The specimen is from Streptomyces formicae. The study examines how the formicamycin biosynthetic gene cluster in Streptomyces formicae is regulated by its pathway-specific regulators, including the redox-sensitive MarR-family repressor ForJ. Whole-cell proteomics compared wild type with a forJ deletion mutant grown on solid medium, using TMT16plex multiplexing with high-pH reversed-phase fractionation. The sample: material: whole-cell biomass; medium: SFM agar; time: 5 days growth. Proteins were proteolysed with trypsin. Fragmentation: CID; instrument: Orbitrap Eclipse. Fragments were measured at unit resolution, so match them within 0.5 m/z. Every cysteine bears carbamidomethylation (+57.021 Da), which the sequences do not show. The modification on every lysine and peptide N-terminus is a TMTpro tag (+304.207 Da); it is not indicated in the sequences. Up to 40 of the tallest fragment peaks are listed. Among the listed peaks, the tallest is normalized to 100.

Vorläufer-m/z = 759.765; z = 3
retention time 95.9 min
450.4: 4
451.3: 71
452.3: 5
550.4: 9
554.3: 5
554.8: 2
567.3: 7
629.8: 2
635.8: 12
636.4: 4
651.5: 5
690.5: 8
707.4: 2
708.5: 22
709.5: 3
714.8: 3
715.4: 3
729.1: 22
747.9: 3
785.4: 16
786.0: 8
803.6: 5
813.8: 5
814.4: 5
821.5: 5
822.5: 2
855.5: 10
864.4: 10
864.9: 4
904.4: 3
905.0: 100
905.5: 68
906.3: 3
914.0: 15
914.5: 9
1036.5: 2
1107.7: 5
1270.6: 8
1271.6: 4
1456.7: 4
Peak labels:
451.3  y1
452.3  y1 isotope
550.4  y2
554.3  b8^2
567.3  b2
635.8  b9^2
636.4  a3
651.5  y3
690.5  y4-H2O
708.5  y4
709.5  y4 isotope
729.1  b10^2
785.4  b11^2
803.6  y5-H2O
821.5  y5
855.5  b13-H2O^2
864.4  b13^2
905.0  b14-H2O^2
914.0  b14^2
1036.5  b7
1107.7  b8
1270.6  b9
1271.6  b9 isotope
1456.7  b10
Likeliest peptide: VYPGTDVAYWIGTVK
Certainty: 99%
Molecular formula: C96[13C]14H167N19[15N]4O28 | Explained intensity: 74% | Backbone bonds with an ion: 9 of 14 | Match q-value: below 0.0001 | Species: Streptomyces formicae | Neutral mass: 2276.273 Da | Residues whose order the peaks leave open: V1-Y2, P3-V7